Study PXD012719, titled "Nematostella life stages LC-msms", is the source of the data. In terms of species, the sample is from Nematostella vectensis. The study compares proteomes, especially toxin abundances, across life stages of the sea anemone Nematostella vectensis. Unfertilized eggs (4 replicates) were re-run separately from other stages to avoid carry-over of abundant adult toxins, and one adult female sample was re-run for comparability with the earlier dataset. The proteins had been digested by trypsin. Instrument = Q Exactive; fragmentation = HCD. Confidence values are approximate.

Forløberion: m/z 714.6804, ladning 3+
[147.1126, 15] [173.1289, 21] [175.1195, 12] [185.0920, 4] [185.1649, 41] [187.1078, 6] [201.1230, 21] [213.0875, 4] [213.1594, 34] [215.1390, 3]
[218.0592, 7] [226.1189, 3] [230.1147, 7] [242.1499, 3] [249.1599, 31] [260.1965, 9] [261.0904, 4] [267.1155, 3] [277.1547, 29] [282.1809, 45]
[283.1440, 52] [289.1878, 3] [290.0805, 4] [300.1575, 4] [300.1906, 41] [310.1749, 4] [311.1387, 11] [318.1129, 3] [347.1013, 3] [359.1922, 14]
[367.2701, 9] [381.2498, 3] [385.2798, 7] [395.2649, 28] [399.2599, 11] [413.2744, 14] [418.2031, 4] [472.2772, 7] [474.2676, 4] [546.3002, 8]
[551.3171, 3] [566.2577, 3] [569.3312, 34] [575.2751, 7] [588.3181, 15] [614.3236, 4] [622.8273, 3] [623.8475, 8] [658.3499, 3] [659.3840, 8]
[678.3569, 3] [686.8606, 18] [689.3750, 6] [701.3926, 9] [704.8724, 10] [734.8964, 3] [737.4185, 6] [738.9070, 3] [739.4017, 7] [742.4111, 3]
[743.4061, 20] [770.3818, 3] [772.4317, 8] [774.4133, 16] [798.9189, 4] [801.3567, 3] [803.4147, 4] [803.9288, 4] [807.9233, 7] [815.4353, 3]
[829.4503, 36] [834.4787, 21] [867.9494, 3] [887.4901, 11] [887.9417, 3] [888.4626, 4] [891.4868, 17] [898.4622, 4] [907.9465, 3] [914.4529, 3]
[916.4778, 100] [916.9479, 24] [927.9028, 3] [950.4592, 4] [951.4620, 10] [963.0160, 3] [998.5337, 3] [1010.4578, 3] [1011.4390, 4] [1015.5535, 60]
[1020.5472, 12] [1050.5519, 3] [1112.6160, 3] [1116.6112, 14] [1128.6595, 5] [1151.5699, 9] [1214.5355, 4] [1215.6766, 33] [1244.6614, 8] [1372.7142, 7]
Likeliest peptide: YFGC[Carbamidomethyl]ELGAQTQIDLKNER (99%)
Modified residues: carbamidomethylation on C4
Share of listed intensity explained: 25%
Backbone bonds with an ion: 15 of 17
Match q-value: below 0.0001
Organism: Nematostella vectensis
Measured neutral mass: 2141.019 Da
Order taken from the database: Y1-F2, N16-E17
Labelled peaks: y1 = 175.1195 | internal-LGA = 242.1499 | a2 = 283.1440 | internal-ELG = 300.1575 | b2 = 311.1387 | internal-GC[Carbamidomethyl]E = 347.1013 | y3 = 418.2031 | y4 = 546.3002 | y10-17(2+) = 614.3236 | y10(2+) = 622.8273 | y11(2+) = 658.3499 | y5 = 659.3840 | y12-17(2+) = 678.3569 | y12(2+) = 686.8606 | y13-17(2+) = 734.8964 | y13(2+) = 743.4061 | y6 = 774.4133 | y14-18(2+) = 798.9189 | y14(2+) = 807.9233 | y7 = 887.4901 | y15(2+) = 887.9417 | y16-17(2+) = 907.9465 | y8-17 = 998.5337 | y8 = 1015.5535 | y9 = 1116.6112 | y10 = 1244.6614 | y12 = 1372.7142